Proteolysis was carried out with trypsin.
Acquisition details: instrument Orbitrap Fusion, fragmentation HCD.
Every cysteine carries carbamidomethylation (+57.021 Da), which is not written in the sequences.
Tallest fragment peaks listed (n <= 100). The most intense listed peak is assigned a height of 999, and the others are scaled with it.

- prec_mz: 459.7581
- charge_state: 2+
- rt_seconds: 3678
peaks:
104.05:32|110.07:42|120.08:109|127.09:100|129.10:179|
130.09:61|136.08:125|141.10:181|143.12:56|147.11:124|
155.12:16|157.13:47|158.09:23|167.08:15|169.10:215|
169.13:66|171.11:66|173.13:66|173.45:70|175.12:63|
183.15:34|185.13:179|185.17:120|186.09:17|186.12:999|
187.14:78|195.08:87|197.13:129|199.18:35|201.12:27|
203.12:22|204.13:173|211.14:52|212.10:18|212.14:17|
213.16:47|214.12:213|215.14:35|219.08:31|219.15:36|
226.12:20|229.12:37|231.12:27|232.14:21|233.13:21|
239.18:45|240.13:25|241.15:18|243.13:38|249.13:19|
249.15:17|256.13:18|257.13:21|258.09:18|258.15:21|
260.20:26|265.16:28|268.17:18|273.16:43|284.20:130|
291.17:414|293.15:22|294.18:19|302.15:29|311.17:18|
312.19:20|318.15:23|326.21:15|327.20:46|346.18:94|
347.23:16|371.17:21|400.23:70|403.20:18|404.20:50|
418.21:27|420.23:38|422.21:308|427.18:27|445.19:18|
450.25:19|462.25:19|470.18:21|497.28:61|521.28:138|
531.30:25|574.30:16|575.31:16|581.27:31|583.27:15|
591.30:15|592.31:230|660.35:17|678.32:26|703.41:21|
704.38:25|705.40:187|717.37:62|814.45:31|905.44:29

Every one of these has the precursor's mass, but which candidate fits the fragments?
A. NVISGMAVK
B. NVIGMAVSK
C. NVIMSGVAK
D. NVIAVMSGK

Candidate D: NVIAVMSGK. Matched b and y fragment ions: 5 for A, 5 for B, 5 for C and 9 for D.

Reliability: 99%
Fragment assignments:
104.05 → imm. M
129.10 → y1-H2O
130.09 → y1-NH3
143.12 → AV-CO internal
147.11 → y1
157.13 → IA-CO internal
171.11 → AV internal
185.13 → IA internal
185.17 → VI-CO internal
186.12 → a2
203.12 → VM-CO internal
204.13 → y2
213.16 → VI internal
214.12 → b2
219.08 → MS internal
231.12 → VM internal
273.16 → y3-H2O
284.20 → VIA internal
291.17 → y3
302.15 → AVM internal
318.15 → VMS internal
327.20 → b3
404.20 → y4-H2O
422.21 → y4
521.28 → y5
574.30 → y6-H2O
592.31 → y6
705.40 → y7